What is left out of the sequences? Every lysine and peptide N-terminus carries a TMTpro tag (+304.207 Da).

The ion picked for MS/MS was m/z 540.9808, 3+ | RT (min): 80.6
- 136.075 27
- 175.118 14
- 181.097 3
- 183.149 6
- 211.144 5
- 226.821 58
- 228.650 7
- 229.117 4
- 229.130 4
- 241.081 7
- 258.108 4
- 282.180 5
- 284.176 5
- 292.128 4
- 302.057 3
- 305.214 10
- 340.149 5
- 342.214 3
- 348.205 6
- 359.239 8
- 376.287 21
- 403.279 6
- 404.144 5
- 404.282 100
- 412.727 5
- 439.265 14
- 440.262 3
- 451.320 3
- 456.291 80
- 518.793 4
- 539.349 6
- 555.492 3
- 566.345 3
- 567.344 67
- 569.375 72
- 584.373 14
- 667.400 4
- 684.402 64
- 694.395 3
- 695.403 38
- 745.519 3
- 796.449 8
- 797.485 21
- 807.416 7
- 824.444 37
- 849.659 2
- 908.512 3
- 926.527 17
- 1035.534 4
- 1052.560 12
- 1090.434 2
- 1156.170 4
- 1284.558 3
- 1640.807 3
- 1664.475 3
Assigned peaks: y1 +R 175.118; y3 +LA 359.239; y4 +P 456.291; y4(2+) 228.650; y5 +L 569.375; y6 +D 684.402; y7 +L 797.485; y8 +E 926.527; b1 +V 404.282; b2 +Y 567.344; b3 +Q 695.403; b4 +E 824.444; b6 +LD 1052.560; y2-NH3 229.130; y3-NH3 342.214; y4-NH3 439.265; y8-H2O 908.512; y9-H2O(2+) 518.793; b4-NH3 807.416; b6-NH3 1035.534; a1 376.287; a2 539.349; a4 796.449; internal-LP-CO 183.149; internal-LP 211.144; internal-LD 229.117; internal-QE 258.108; internal-PLA 282.180; internal-YQ 292.128; imm(Y) 136.075; tag ion 305.214
First choice: VYQELDLPLAR [almost certain, 99%]
PTMs: only the fixed ones
Monoisotopic mass: 1619.9207 Da
Mass error: -0.1 ppm
Species: Bdellovibrio bacteriovorus
Neutral mass: 1619.921 Da
Residues the ladder does not order: L9-A10

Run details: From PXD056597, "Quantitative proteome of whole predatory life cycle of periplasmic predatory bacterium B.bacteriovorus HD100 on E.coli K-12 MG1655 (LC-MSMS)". The sample comes from Bdellovibrio bacteriovorus HD100. Recorded for this sample: strain: HD100 and K-12 MG1655; material: cell pellet; genotype: wild type; medium: Ca/HEPES buffer. enzyme=trypsin. Spectra were acquired on Orbitrap Fusion Lumos.